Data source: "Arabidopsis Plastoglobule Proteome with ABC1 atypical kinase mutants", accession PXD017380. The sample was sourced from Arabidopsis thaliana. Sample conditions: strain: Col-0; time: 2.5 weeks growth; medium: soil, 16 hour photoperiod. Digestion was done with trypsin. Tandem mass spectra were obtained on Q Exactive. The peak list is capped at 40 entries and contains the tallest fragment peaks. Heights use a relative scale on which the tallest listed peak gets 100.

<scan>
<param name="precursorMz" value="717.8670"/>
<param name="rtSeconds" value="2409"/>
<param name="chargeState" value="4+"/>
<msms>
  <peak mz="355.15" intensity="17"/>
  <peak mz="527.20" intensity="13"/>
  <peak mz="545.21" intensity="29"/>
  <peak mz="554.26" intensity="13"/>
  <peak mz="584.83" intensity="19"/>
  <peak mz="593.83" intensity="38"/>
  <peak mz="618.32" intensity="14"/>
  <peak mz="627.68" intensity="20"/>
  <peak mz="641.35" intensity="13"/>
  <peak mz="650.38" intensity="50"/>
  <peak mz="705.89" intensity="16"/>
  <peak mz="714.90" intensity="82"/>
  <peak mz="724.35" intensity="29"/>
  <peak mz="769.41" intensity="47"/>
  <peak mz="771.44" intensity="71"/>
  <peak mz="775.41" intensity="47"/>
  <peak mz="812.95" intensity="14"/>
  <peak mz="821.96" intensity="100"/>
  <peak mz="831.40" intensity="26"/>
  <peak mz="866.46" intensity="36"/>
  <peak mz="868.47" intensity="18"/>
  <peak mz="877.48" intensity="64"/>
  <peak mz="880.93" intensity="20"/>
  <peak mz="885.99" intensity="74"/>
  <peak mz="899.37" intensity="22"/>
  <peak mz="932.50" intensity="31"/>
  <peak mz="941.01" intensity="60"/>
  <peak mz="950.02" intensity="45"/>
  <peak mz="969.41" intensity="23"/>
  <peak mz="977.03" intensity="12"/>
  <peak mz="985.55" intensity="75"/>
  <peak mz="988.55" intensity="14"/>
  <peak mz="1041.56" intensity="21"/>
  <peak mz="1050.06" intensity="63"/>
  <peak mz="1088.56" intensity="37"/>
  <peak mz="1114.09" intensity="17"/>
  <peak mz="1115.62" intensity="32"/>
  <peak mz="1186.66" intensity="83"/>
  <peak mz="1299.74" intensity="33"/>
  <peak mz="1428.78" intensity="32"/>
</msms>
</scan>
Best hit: NSDIDPQEAQQTLEIAEANLRKAEGK
Estimated confidence: fairly high, 90%
Competing matches: n/a
Modifications: none
Formula: C119H198N36O46
Precursor mass error: +4.5 ppm
Intensity explained: 74%
Bond coverage: 12 of 25
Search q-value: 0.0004
From protein: ATP synthase epsilon chain, chloroplastic (atpE, P09468)
Protein's organism: Arabidopsis thaliana
Neutral mass: 2867.439 Da
Peak annotations: y(15) 2+ 821.96, y(11) 1186.66, y(13) 2+ 714.90, y(18) 2+ 985.55, y(16) 2+ 885.99, y(14) 2+ 771.44, y(16)-NH3 2+ 877.48, y(19) 2+ 1050.06, y(17)-H2O 2+ 941.01, y(12) 2+ 650.38, y(21) 3+ 775.41, y(17) 2+ 950.02, y(11) 2+ 593.83, y(12) 1299.74, y(10) 1115.62, y(13) 1428.78, b(8) 899.37, y(19)-NH3 2+ 1041.56, y(11)-H2O 2+ 584.83, y(20) 2+ 1114.09, y(13)-H2O 2+ 705.89, y(15)-H2O 2+ 812.95, PQEAQ internal 554.26, y(18)-NH3 2+ 977.03